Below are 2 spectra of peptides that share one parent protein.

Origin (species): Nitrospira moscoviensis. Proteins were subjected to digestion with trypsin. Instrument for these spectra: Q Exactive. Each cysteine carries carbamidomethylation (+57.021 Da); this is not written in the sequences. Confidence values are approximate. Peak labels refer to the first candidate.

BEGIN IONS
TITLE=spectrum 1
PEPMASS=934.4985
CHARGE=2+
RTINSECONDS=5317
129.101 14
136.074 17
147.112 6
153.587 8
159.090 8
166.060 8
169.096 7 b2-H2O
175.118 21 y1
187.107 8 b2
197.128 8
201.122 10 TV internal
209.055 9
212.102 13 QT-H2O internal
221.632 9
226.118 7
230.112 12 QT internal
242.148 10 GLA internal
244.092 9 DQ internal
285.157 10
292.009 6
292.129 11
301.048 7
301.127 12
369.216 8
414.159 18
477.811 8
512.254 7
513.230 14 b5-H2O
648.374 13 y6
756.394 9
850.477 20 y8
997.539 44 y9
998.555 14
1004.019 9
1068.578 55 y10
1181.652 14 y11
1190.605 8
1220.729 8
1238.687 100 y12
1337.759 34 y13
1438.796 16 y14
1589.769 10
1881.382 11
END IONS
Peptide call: VSDQTVGLAFTTGGIFVR
Confidence: high, 99%
Runners-up: -

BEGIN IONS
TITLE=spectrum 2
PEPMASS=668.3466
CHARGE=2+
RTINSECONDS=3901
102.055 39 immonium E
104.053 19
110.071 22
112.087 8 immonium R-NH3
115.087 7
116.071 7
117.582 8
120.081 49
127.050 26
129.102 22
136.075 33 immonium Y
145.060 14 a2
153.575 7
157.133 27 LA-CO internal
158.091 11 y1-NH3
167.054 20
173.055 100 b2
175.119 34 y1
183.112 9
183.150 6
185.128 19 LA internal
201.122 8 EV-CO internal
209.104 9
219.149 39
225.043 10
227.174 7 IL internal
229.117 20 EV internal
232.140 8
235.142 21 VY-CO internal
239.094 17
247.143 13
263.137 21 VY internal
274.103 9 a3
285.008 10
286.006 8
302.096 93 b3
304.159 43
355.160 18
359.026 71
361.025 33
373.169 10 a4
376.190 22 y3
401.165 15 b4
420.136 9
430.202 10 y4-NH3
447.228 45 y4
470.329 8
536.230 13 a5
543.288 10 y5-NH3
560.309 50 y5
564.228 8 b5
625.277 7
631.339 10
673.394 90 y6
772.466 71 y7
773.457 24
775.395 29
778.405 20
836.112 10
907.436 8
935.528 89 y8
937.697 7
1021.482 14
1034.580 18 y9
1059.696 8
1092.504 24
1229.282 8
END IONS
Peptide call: GDEVYVILANSR
Confidence: high, 99%
Runners-up: -

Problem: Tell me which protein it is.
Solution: Lipoprotein (NITMOv2_2118, A0A0K2GC55).

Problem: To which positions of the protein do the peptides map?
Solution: VSDQTVGLAFTTGGIFVR (125-142), GDEVYVILANSR (143-154).

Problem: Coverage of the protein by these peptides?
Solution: Residue count: 30 covered of 228 total (13%).